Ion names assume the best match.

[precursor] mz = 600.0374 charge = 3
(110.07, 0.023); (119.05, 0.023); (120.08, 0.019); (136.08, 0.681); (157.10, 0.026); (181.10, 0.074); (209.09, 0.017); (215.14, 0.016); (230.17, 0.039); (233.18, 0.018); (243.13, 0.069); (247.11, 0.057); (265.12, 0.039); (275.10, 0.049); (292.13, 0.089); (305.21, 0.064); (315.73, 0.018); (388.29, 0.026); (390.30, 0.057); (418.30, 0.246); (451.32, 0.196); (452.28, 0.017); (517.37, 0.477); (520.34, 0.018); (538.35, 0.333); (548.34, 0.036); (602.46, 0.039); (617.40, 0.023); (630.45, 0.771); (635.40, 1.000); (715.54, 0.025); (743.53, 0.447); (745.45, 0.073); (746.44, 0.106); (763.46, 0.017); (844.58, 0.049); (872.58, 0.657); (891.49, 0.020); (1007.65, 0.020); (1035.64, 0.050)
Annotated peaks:
451.32,y1
538.35,y2
635.40,y3
763.46,y4
418.30,b1
517.37,b2
630.45,b3
743.53,b4
872.58,b5
1035.64,b6
520.34,y2-H2O
617.40,y3-H2O
745.45,y4-H2O
746.44,y4-NH3
390.30,a1
602.46,a3
715.54,a4
844.58,a5
1007.65,a6
215.14,LE-CO internal
243.13,LE internal
292.13,YQ internal
136.08,imm(Y)
305.21,tag ion
Match: [+304.2071]-IVILEYQPSK[+304.2071]
Assignment confidence: secure, 99%
Other contenders: nothing close
Mods: a TMTpro tag on the N-terminus and a TMTpro tag on K10
Explained intensity: 92%
Cleavages seen: 9 of 9
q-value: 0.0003
Organism: Rattus norvegicus
Order not shown by the fragments: none

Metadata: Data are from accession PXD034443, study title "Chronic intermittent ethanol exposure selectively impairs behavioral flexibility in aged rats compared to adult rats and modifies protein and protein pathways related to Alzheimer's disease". The sample was taken from Rattus norvegicus. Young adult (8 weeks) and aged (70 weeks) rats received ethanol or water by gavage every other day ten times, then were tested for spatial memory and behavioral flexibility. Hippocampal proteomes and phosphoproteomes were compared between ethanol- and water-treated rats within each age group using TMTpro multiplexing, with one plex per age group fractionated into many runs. Conditions of this sample: material: hippocampus; time: aged (70 weeks old at start); tmt mix: ethanol gavage and water gavage rats; fraction: 15. The digest was prepared with trypsin. Acquired on Q Exactive HF.